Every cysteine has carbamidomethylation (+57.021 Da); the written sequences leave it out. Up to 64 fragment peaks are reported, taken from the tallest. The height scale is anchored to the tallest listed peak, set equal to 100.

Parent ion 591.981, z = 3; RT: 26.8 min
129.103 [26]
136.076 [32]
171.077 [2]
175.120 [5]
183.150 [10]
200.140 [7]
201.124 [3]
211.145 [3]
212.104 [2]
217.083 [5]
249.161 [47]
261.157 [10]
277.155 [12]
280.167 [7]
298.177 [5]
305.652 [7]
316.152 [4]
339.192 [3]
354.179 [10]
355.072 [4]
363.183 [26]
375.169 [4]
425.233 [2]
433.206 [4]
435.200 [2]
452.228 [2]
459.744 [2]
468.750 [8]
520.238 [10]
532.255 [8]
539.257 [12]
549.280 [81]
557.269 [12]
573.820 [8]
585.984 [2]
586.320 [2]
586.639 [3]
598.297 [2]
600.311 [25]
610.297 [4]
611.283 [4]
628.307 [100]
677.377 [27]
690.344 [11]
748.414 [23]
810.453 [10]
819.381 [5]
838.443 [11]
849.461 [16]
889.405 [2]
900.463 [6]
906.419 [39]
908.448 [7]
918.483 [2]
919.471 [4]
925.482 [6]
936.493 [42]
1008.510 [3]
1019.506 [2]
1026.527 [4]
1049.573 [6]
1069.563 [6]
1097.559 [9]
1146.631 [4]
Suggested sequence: [Carbamyl]-LESPSAPISTAKPNYR
Confidence: fairly high, 90%
Mods: carbamylation on the N-terminus | Molecular formula: C77H124N22O26 | Theoretical neutral mass: 1772.9057 Da | Explained intensity: 48% | Protein match: Pro-interleukin-16 (IL16, Q14005) | Residues: 336-351 | Organism: Homo sapiens | Order not fixed by the main ion series: L1-A6, N14-Y15
Fragment annotation:
- 129.103: a1
- 136.076: imm(Y)
- 175.120: y1
- 183.150: internal-PI-CO
- 200.140: internal-AK
- 201.124: internal-IS
- 211.145: internal-PI
- 212.104: internal-PN
- 217.083: internal-ES
- 280.167: internal-PIS-H2O
- 298.177: internal-PIS
- 339.192: y5²⁺
- 375.169: internal-PNY
- 425.233: y7²⁺
- 435.200: y3-NH3
- 452.228: y3
- 459.744: y8-H2O²⁺
- 468.750: y8²⁺
- 532.255: y4-NH3
- 549.280: y4
- 573.820: y10²⁺
- 677.377: y5
- 748.414: y6
- 849.461: y7
- 918.483: y8-H2O
- 919.471: y8-NH3
- 936.493: y8
- 1008.510: b10-H2O
- 1049.573: y9
- 1069.563: a11
- 1097.559: b11
- 1146.631: y10

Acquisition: Material from Homo sapiens was analysed. Peptide fragmentation: HCD.